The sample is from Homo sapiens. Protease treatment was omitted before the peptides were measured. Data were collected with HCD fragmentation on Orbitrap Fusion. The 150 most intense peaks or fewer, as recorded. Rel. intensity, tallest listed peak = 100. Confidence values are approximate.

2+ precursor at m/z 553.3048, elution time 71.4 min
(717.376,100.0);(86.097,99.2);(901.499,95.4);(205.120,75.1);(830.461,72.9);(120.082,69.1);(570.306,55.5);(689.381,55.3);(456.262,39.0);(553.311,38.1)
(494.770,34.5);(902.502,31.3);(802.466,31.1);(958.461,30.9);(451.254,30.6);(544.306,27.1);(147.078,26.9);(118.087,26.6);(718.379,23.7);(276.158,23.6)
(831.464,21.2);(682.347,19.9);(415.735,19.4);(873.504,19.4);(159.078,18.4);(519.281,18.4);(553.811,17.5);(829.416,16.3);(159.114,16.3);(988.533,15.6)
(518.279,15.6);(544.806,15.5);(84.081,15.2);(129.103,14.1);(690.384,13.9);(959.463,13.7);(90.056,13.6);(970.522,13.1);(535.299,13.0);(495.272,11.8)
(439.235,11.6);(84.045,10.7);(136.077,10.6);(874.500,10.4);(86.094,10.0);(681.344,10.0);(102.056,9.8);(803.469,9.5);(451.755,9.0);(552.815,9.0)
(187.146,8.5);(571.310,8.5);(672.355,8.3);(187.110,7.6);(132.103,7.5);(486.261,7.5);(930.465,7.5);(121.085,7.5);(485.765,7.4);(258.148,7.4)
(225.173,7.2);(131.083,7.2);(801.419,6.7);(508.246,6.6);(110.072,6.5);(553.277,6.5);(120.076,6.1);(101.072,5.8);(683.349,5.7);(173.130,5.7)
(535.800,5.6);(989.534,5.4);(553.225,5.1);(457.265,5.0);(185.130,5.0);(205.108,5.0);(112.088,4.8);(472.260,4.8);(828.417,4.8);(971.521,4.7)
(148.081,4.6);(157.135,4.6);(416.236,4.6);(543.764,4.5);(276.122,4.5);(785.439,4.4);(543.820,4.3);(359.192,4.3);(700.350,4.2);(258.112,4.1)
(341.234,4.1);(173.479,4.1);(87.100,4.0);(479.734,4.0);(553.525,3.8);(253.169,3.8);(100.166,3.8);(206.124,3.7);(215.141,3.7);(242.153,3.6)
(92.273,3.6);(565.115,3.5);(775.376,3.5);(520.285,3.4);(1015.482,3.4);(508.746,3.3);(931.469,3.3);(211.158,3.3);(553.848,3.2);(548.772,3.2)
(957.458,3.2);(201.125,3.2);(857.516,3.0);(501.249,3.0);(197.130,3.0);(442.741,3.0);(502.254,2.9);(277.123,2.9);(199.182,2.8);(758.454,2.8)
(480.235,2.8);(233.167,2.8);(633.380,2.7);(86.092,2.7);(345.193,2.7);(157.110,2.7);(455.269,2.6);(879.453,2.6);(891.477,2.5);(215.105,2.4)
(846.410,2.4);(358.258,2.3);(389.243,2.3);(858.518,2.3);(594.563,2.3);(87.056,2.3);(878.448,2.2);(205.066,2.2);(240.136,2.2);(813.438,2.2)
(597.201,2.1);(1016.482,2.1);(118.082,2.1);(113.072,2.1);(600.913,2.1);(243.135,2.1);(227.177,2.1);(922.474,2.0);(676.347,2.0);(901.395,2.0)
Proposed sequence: RLADNFIASV (prob. 99%)
Modified residues: none | Formula: C49H80N14O15 | Monoisotopic mass: 1104.5928 Da | Backbone bonds with an ion: 7 of 9 | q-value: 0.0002 | Protein match: Leucine-rich repeat and fibronectin type-III domain-containing protein 3 (LRFN3, Q9BTN0) | Position in protein: 65-74
Peak assignments: y1 = 118.087, y2 = 205.120, y3 = 276.158, y4 = 389.243, b3 = 341.234, b4 = 456.262, b5 = 570.306, b6 = 717.376, b6²⁺ = 359.192, b7 = 830.461, b7²⁺ = 415.735, b8 = 901.499, b8²⁺ = 451.254, b9 = 988.533, b9²⁺ = 494.770, y2-H2O = 187.110, y3-H2O = 258.148, b2-NH3 = 253.169, b4-NH3 = 439.235, b6-NH3 = 700.350, b7-NH3 = 813.438, b8-NH3²⁺ = 442.741, b9-H2O = 970.522, b9-H2O²⁺ = 485.765, b9-NH3²⁺ = 486.261, a6 = 689.381, a7 = 802.466, a8 = 873.504, prec-H2O²⁺ = 544.306, prec²⁺ = 553.311, int. AS-CO = 131.083, int. LA-CO = 157.135, int. AS = 159.078, int. LA = 185.130, Imm-L/I = 86.097, Imm-N = 87.056, Imm-R-NH3 = 112.088, Imm-F = 120.082, Imm-L/I isotope = 87.100, Imm-F isotope = 121.085, y2 isotope = 206.124, b7²⁺ isotope = 416.236, b8²⁺ isotope = 451.755, b4 isotope = 457.265, b9²⁺ isotope = 495.272, prec-H2O²⁺ isotope = 544.806, prec²⁺ isotope = 553.811, b5 isotope = 571.310, a6 isotope = 690.384, b6 isotope = 718.379, a7 isotope = 803.469, b7 isotope = 831.464, a8 isotope = 874.500, b8 isotope = 902.502, b9-H2O isotope = 971.521, b9 isotope = 989.534
Likely co-fragmented peptide: RVFDYFEGA/2 at m/z 552.26, with y1 = 90.056, y2 = 147.078, y3 = 276.122, b4 = 518.279, b5 = 681.344, b6 = 828.417, b7 = 957.458